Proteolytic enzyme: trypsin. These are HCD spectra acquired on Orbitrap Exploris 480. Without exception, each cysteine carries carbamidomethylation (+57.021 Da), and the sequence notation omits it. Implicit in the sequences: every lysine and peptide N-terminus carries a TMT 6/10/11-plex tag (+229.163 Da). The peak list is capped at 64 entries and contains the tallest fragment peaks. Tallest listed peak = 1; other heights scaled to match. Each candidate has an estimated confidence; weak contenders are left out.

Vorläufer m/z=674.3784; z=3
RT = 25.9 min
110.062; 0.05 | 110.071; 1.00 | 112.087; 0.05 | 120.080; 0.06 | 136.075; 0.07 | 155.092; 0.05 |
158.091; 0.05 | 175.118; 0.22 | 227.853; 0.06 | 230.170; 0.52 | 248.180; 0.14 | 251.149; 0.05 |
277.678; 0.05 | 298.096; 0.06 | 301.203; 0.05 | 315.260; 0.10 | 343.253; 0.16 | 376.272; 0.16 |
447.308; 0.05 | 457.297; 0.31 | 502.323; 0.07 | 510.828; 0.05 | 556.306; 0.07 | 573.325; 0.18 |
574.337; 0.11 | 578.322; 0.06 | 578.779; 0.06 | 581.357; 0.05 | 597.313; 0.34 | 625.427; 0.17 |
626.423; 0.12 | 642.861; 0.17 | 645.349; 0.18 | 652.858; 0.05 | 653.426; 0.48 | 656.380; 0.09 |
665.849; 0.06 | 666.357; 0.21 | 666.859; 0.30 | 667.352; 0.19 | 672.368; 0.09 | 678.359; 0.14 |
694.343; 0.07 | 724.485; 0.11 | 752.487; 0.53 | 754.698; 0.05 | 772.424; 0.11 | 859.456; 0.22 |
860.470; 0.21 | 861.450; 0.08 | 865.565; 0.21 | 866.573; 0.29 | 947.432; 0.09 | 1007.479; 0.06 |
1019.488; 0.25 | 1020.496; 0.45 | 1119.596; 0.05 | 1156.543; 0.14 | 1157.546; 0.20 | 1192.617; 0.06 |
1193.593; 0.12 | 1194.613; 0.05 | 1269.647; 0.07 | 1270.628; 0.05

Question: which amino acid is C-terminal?
Arginine, symbol R.

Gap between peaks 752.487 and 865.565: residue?
The residue mass of leucine or isoleucine (L/I) is 113.084, which matches the gap of 113.078.

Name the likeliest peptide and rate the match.
* LGGPVVLHCSAQPVTTR, confident

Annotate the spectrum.
110.071: immonium H; 112.087: immonium R-NH3; 158.091: y1-NH3+; 175.118: y1+; 230.170: whole tag; 251.149: int LH; 298.096: int HC; 315.260: a1+; 343.253: b1+; 457.297: b3+; 556.306: y5-NH3+; 573.325: y5+; 578.779: y10++; 653.426: b5+; 724.485: a6+; 752.487: b6+; 772.424: y7+; 859.456: y8+; 865.565: b7+; 1019.488: y9+; 1156.543: y10+; 1157.546: y10+ isotope; 1269.647: y11+

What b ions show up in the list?
b1, b3, b5, b6 and b7.

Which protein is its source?
Cell adhesion molecule-related/down-regulated by oncogenes (CDON, Q4KMG0), residues 42 to 58.